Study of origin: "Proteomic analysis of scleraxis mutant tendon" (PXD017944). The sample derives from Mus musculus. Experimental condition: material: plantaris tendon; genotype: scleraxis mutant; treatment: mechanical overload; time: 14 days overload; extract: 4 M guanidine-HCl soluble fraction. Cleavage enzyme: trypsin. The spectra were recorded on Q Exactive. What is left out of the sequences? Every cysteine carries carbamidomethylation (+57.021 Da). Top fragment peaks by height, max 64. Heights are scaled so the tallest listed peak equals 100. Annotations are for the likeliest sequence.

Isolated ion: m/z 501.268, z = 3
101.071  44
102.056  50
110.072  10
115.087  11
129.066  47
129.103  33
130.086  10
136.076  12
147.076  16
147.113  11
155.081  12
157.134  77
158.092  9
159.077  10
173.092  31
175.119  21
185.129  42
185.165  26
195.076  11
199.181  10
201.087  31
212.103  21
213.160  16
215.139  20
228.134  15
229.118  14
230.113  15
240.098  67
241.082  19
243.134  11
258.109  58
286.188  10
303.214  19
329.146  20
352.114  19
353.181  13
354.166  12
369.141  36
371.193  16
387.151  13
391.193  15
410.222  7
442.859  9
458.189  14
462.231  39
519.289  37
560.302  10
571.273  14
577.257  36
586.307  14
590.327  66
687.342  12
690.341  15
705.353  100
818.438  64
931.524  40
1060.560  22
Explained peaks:
101.071  imm(Q)
102.056  imm(E)
158.092  y1-NH3
175.119  y1
391.193  y3
462.231  y4
577.257  y5
687.342  y12++
690.341  y6
Call: KIAEQELLDASER
Probability correct: 0.90
Close rivals: none close
Backbone bonds with an ion: 6 of 12; Residues whose order the peaks leave open: I2-L7, S11-E12